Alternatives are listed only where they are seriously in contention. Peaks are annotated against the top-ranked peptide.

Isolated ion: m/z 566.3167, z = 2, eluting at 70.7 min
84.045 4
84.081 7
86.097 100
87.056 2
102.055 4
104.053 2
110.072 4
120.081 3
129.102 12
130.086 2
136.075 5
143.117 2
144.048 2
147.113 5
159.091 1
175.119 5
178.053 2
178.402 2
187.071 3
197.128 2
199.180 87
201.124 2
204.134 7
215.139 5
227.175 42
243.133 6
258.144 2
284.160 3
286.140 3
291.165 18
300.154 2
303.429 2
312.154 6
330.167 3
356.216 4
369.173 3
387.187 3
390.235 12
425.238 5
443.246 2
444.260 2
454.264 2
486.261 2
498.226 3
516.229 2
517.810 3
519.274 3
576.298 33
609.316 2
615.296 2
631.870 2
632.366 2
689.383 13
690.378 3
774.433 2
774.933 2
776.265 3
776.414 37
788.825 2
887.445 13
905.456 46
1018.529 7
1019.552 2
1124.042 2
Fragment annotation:
  147.113 y(1) +K
  204.134 y(2) +G
  291.165 y(3) +S
  390.235 y(4) +V
  519.274 y(5) +E
  576.298 y(6) +G
  689.383 y(7) +I
  776.414 y(8) +S
  905.456 y(9) +E
  1018.529 y(10) +L
  227.175 b(2) +LL
  356.216 b(3) +E
  443.246 b(4) +S
  129.102 y(1)-H2O
  130.086 y(1)-NH3
  887.445 y(9)-H2O
  425.238 b(4)-H2O
  199.180 a(2)
  187.071 int(GE)
  201.124 int(SI)
  215.139 int(LE-CO)
  243.133 int(LE)
  258.144 int(SIG)
  286.140 int(GEV)
  300.154 int(IGE)
  312.154 int(LES-H2O)
  330.167 int(LES)
  387.187 int(ESIG)
  84.045 immonium E-H2O
  84.081 immonium K-NH3
  86.097 immonium L/I
  102.055 immonium E
Candidate: LLESIGEVSGK
Match probability: 99%
PTMs: none
Elemental formula: C49H86N12O18
Mass error: +0.5 ppm
Cleavages seen: 10 of 10
Species: Bacillus atrophaeus
Residues whose order the peaks leave open: none

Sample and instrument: The sample material stems from Bacillus atrophaeus ATCC 9372. The protease here was trypsin. The instrument was Q Exactive HF.